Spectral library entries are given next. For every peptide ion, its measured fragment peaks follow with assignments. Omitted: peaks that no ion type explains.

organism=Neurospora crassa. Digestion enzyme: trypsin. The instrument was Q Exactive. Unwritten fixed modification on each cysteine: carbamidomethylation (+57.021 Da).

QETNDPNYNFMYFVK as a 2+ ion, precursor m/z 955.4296
(101.072,282) (a1)
(102.056,144) (imm E)
(104.054,144) (imm M)
(120.081,844) (imm F)
(129.103,755) (y1-H2O)
(130.087,355) (y1-NH3)
(136.076,999) (imm Y)
(147.113,572) (y1)
(185.093,130) (int. DP-CO)
(198.088,144) (int. TN-H2O)
(212.103,674) (int. PN)
(213.087,309) (int. DP)
(216.098,472) (int. TN)
(230.079,132) (int. ND)
(230.114,373) (a2)
(240.097,253) (b2-H2O)
(241.082,260) (b2-NH3)
(246.181,269) (y2)
(258.108,259) (b2)
(262.119,131) (int. NF)
(278.113,159) (int. NY)
(283.144,187) (int. YF-CO)
(311.139,189) (int. YF)
(331.125,185) (int. TND)
(341.146,154) (b3-H2O)
(375.168,179) (int. PNY)
(393.250,237) (y3)
(442.182,164) (int. FMY)
(455.192,170) (b4-H2O)
(556.312,244) (y4)
(570.217,400) (b5-H2O)
(571.205,243) (b5-NH3)
(636.277,152) (int. PNYNF)
(687.355,169) (y5)
(948.454,128) (y7)
(1111.519,128) (y8)
(1322.609,147) (y10)
Probability: 99%

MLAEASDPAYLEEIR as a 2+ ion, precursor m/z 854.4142
(102.055,12) (imm E)
(104.053,94) (imm M)
(136.076,59) (imm Y)
(157.134,33) (int. LA-CO)
(169.098,34) (int. PA)
(173.092,63) (int. AE-CO)
(175.119,121) (y1)
(183.077,11) (int. AE-H2O)
(185.129,74) (int. LA)
(201.087,220) (int. AE)
(215.139,12) (int. LE-CO)
(217.137,538) (a2)
(243.134,10) (int. LE)
(245.132,349) (b2)
(256.093,13) (int. ASD-H2O)
(272.125,135) (int. AEA)
(274.102,11) (int. ASD)
(288.203,128) (y2)
(314.172,52) (int. LAE)
(316.170,223) (b3)
(332.161,32) (int. PAY)
(385.209,43) (int. LAEA)
(417.245,52) (y3)
(445.207,40) (b4)
(495.766,27) (y8 2+)
(546.290,65) (y4)
(574.288,11) (int. PAYLE)
(659.374,85) (y5)
(703.326,25) (int. PAYLEE)
(822.435,94) (y6)
(893.466,40) (y7)
(972.505,11) (y8-H2O)
(973.489,13) (y8-NH3)
(990.526,999) (y8)
(1105.555,77) (y9)
(1192.581,140) (y10)
(1263.624,123) (y11)
(1392.653,42) (y12)
(1463.697,47) (y13)
Probability: 99%

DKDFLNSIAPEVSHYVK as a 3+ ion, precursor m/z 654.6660
(102.056,365) (imm E)
(110.072,759) (imm H)
(120.081,999) (imm F)
(129.103,971) (y1-H2O)
(130.087,348) (y1-NH3)
(136.076,812) (imm Y)
(147.113,538) (y1)
(226.119,268) (b2-H2O)
(227.103,386) (b2-NH3)
(359.155,172) (b3)
(388.160,240) (int. SHY)
(479.755,316) (y8 2+)
(487.231,174) (int. VSHY)
(546.304,177) (y4)
(550.262,226) (int. PEVSH)
(619.307,166) (b5)
(633.336,271) (y5)
(713.325,371) (int. PEVSHY)
(732.407,312) (y6)
(803.360,267) (b7-NH3)
(820.384,287) (b7)
(861.449,189) (y7)
(958.501,675) (y8)
(1029.539,208) (y9)
Probability: 90%

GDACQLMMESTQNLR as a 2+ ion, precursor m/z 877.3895
(101.072,205) (imm Q)
(133.043,512) (imm C(cam))
(158.092,94) (y1-NH3)
(173.056,54) (b2)
(175.119,324) (y1)
(216.099,84) (a3)
(228.134,120) (int. NL)
(232.076,196) (int. AC)
(242.150,101) (int. QL)
(243.110,227) (int. QN)
(244.092,249) (b3)
(288.204,132) (y2)
(289.097,469) (int. CQ)
(360.133,152) (int. ACQ)
(402.180,196) (int. CQL)
(402.244,130) (y3)
(404.123,103) (b4)
(530.303,131) (y4)
(532.181,96) (b5)
(631.348,177) (y5)
(645.267,55) (b6)
(718.384,585) (y6)
(829.409,88) (y7-H2O)
(847.428,619) (y7)
(978.468,970) (y8)
(1109.511,999) (y9)
(1222.589,419) (y10)
Probability: 99%

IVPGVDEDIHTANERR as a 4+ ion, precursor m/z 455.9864
(110.072,565) (imm H)
(175.119,807) (y1)
(185.165,699) (a2)
(213.159,116) (b2)
(323.171,113) (y5 2+)
(331.219,165) (y2)
(373.701,174) (y6 2+)
(442.227,371) (y7 2+)
(489.760,108) (y8-H2O 2+)
(498.769,518) (y8 2+)
(612.286,151) (y10-NH3 2+)
(620.802,118) (y10 2+)
(678.315,999) (y11 2+)
Probability: 99%

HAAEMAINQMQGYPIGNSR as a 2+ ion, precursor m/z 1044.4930
(110.072,746) (imm H)
(136.076,31) (imm Y)
(175.119,90) (y1)
(181.109,423) (a2)
(209.104,999) (b2)
(262.130,404) (b3-H2O)
(262.153,37) (y2)
(272.124,61) (int. AAE)
(280.140,182) (b3)
(332.128,28) (int. AEM)
(372.186,28) (int. IGNS)
(381.188,60) (a4)
(391.172,36) (b4-H2O)
(403.164,56) (int. AAEM)
(409.184,297) (b4)
(433.215,214) (y4)
(512.227,74) (a5)
(540.222,160) (b5)
(546.295,27) (y5)
(583.264,90) (a6)
(611.260,346) (b6)
(626.326,98) (y6-NH3)
(643.353,584) (y6)
(696.344,84) (a7)
(706.330,29) (b7-H2O)
(724.348,114) (b7)
(806.408,90) (y7)
(838.393,30) (b8)
(863.439,237) (y8)
(966.440,31) (b9)
(991.492,115) (y9)
(1122.539,142) (y10)
(1250.574,84) (y11)
(1347.590,26) (y12-NH3)
(1364.643,266) (y12)
(1445.616,29) (b13)
(1477.717,142) (y13)
(1548.774,116) (y14)
(1679.777,71) (y15)
(1808.814,28) (y16)
Probability: 99%